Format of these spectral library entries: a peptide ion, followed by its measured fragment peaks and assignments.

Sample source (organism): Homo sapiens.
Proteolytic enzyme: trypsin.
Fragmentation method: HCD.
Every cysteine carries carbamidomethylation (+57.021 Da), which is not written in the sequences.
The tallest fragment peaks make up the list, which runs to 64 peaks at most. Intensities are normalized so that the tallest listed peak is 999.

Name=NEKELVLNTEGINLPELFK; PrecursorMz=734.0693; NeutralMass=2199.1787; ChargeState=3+
#Peak m/z	relative abundance	annotation
185.056	31
198.088	118
199.109	34	int PE-CO
200.140	66	int LN-CO
213.160	30	int LV
216.098	180	a2
226.082	62	b2-H2O
227.103	162	int PE
228.134	153	int LN
231.096	34	int TE
240.134	82
244.093	100	b2
256.093	64
285.157	95	int GIN
288.120	76	int TEG
294.183	164	y2
311.174	38
340.187	235	int LPE
342.203	32	int ELV
398.239	32	int GINL
407.267	167	y3
459.260	39
470.301	119	int KELV
484.206	68	b4-NH3
487.257	95	int PELF
497.237	61
501.231	94	b4
512.279	94	b9-H2O^2
536.307	65	y4
576.799	36	b10-H2O^2
583.383	82
586.321	31	a5
596.312	30	b5-H2O
596.803	32
605.809	69
610.325	34
614.317	246	b5
615.330	79
633.362	999	y5
695.374	38	b6-H2O
696.367	32
697.361	64
713.383	442	b6
727.402	30
737.419	37
745.393	34
746.449	261	y6
826.469	301	b7
843.464	37	y7-NH3
860.489	852	y7
871.458	37
940.510	113	b8
973.581	119	y8
1013.573	37	y9-NH3
1030.595	676	y9
1094.497	88
1095.516	34
1159.639	159	y10
1161.659	57
1210.599	73	b11-NH3
1227.630	56	b11
1228.628	78	b11 iso1
1260.687	95	y11
1358.698	31
Estimated confidence: 99%

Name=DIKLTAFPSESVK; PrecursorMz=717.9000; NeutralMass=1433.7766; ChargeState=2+
#Peak m/z	relative abundance	annotation
110.072	20
120.081	92	Imm-F
129.103	999	y1-H2O
130.087	54	y1-NH3
136.076	29
147.113	108	y1
175.119	66
197.166	61
201.124	217	a2
228.135	17
229.120	47	b2
233.166	219
242.187	81	int IK
246.183	28	y2
261.160	179
270.183	40
296.125	46	int PSE-H2O
314.136	19	int PSE
333.215	100	y3
339.203	58	b3-H2O
355.273	25	int IKL
357.215	71	b3
383.157	46
383.266	46
390.199	19
401.167	49	int PSES
414.274	19	int KLTA
452.289	136	b4-H2O
453.284	38
462.255	18	y4
470.299	282	b4
482.226	41
491.248	36
500.235	35	int PSESV
543.333	30
553.334	19	b5-H2O
561.341	70
571.347	70	b5
588.301	18
592.810	18
594.837	54	y11-H2O^2
603.841	332	y11^2
620.290	31
628.331	51	y6-H2O
642.384	43	b6
646.342	533	y6
660.384	68	y12^2
680.366	19
708.895	48	p-H2O^2
721.341	37
789.455	65	b7
793.409	300	y7
835.371	66
864.448	302	y8
947.487	41	y9-H2O
948.474	17	y9-NH3
958.527	33
965.497	841	y9
1005.486	56
1060.565	70	y10-H2O
1062.509	299
1078.581	576	y10
1175.601	114
1206.679	71	y11
Estimated confidence: 99%

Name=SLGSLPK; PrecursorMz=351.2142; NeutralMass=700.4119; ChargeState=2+
#Peak m/z	relative abundance	annotation
110.072	23
120.081	10
128.107	27
129.103	81	y1-H2O
130.087	12	y1-NH3
136.076	12
147.113	54	y1
173.129	999	a2
175.119	24
199.180	22
201.124	108	b2
226.155	92	y2-H2O
240.134	34	b3-H2O
244.166	572	y2
258.145	31	b3
272.172	11
284.010	55
295.012	46
305.991	52
314.136	26
357.250	42	y3
444.282	25	y4
475.290	23
476.283	39
483.292	46	y5-H2O
489.272	26
501.304	728	y5
588.363	12
614.389	29	y6
Estimated confidence: 99%

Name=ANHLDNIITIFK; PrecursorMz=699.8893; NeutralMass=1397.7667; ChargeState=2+
#Peak m/z	relative abundance	annotation
110.072	483	Imm-H
120.082	384	Imm-F
129.103	289	y1-H2O
130.087	185	y1-NH3
136.076	557
147.113	395	y1
215.140	72	int IT
223.156	106	int HL-CO
251.104	344
251.151	167	int HL
274.189	94
276.172	138	y2-H2O
279.099	79
283.145	113
294.182	999	y2
305.137	334	b3-H2O
306.119	206	b3-NH3
323.148	821	b3
343.162	94	int LDN
391.210	64
407.267	223	y3
408.228	79
419.207	79	b4-NH3
436.232	188	b4
456.247	89	int LDNI
487.759	103	b9-H2O^2
488.255	112	b9-NH3^2
496.764	97	b9^2
508.316	439	y4
539.286	112
551.259	120	b5
593.307	77
607.353	927	y10^2
621.397	182	y5
638.845	72
646.350	65
647.359	85
648.271	67	b6-NH3
652.369	141
664.375	99	y11^2
665.297	185	b6
670.375	89
673.861	67
682.375	225
690.891	67	p-H2O^2
691.382	482	p-NH3^2
706.390	66
750.396	73	a7
761.361	169	b7-NH3
778.388	472	b7
789.429	71
848.530	162	y7
849.522	84
874.447	91	b8-NH3
891.472	223	b8
957.486	115
963.556	621	y8
974.509	350	b9-H2O
992.519	152	b9
1019.524	67
1076.641	561	y9
1087.602	163	b10-H2O
1105.608	90	b10
1213.701	102	y10
Estimated confidence: 99%